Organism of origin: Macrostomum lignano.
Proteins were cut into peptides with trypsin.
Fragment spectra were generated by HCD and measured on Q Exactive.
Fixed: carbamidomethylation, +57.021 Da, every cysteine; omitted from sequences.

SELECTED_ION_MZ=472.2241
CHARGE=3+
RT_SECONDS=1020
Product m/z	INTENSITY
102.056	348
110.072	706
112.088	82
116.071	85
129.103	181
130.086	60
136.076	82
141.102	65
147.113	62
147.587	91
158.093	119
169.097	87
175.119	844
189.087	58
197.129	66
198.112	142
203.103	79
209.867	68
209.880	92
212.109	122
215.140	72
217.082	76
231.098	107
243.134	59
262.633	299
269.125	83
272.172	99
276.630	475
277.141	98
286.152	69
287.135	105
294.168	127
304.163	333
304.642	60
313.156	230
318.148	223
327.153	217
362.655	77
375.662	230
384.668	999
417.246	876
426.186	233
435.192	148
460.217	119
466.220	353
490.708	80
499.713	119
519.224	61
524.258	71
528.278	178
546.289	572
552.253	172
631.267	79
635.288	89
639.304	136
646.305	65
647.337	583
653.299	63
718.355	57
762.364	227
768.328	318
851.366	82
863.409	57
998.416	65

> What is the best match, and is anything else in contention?
HREETDTELER (99%)

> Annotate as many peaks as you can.
175.119 [y1 +R], 304.163 [y2 +E], 417.246 [y3 +L], 546.289 [y4 +E], 647.337 [y5 +T], 762.364 [y6 +D], 863.409 [y7 +T], 639.304 [y10++ +REE], 294.168 [b2 +HR], 147.587 [b2++], 212.109 [b3++ +E], 552.253 [b4 +E], 276.630 [b4++], 653.299 [b5 +T], 327.153 [b5++], 768.328 [b6 +D], 384.668 [b6++], 435.192 [b7++ +T], 998.416 [b8 +E], 499.713 [b8++], 158.093 [y1-NH3], 286.152 [y2-H2O], 287.135 [y2-NH3], 528.278 [y4-H2O], 277.141 [b2-NH3], 203.103 [b3-H2O++], 635.288 [b5-H2O], 318.148 [b5-H2O++], 375.662 [b6-H2O++], 851.366 [b7-H2O], 426.186 [b7-H2O++], 490.708 [b8-H2O++], 524.258 [a4], 466.220 [parent-H2O+++], 189.087 [int TD-CO], 215.140 [int EL-CO], 217.082 [int TD], 231.098 [int ET], 243.134 [int EL], 102.056 [E immonium], 110.072 [H immonium], 112.088 [R-NH3 immonium]